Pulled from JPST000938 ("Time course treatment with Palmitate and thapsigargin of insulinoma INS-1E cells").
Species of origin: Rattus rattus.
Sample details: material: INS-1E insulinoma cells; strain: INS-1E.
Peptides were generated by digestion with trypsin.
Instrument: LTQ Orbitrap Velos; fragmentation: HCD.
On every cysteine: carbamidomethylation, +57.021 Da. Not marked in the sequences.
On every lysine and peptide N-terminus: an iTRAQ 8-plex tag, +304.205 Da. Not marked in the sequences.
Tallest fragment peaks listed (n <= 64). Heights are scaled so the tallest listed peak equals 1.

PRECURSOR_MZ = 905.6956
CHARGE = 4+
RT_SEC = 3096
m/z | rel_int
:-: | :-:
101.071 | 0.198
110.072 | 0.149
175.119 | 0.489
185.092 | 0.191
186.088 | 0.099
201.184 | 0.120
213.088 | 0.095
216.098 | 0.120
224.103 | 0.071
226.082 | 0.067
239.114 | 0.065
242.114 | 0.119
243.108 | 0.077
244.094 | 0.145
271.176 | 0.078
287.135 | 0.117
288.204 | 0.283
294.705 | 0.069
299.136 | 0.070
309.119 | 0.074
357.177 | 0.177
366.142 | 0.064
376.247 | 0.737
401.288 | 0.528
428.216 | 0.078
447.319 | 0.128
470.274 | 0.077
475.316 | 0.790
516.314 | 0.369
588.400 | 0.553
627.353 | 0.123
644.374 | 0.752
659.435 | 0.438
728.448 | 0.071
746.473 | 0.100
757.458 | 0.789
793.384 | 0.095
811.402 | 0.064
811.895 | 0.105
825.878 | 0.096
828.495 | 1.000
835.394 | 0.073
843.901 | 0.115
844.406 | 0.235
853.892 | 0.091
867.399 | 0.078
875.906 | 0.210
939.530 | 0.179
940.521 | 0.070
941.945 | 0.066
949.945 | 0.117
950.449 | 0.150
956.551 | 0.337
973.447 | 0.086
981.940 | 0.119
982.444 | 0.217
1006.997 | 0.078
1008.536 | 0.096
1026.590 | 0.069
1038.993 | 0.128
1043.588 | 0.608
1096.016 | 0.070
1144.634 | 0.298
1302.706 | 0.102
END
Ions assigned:
* 175.119 = y1
* 288.204 = y2
* 401.288 = y3
* 516.314 = y4
* 644.374 = y5
* 757.458 = y6
* 828.495 = y7
* 956.551 = y8
* 1043.588 = y9
* 1144.634 = y10
* 1302.706 = y12
* 811.895 = y30⁴⁺
* 376.247 = b1
* 475.316 = b2
* 588.400 = b3
* 659.435 = b4
* 746.473 = b5
* 1008.536 = b7
* 875.906 = b13²⁺
* 981.940 = b15²⁺
* 271.176 = y2-NH3
* 627.353 = y5-NH3
* 939.530 = y8-NH3
* 867.399 = b13-NH3²⁺
* 447.319 = a2
* 185.092 = internal PD-CO
* 186.088 = internal GQ
* 213.088 = internal PD
* 216.098 = internal SQ
* 226.082 = internal NE-H2O
* 239.114 = internal HT
* 243.108 = internal GGQ
* 244.094 = internal NE
* 287.135 = internal QGT
* 357.177 = internal IQD
* 428.216 = internal AIQD
* 101.071 = immonium Q
* 110.072 = immonium H
* 940.521 = y8-NH3 M+1
* 982.444 = b15²⁺ M+1
Top hit: AVLASM(ox)DNENM(ox)HTPDIGGQGTTSQAIQDIIR (99%)
Mods: oxidation on M6 and oxidation on M11
Source protein: Isocitrate dehydrogenase [NAD] subunit gamma 1, mitochondrial (Idh3g, P41565)
Measured neutral mass: 3618.753 Da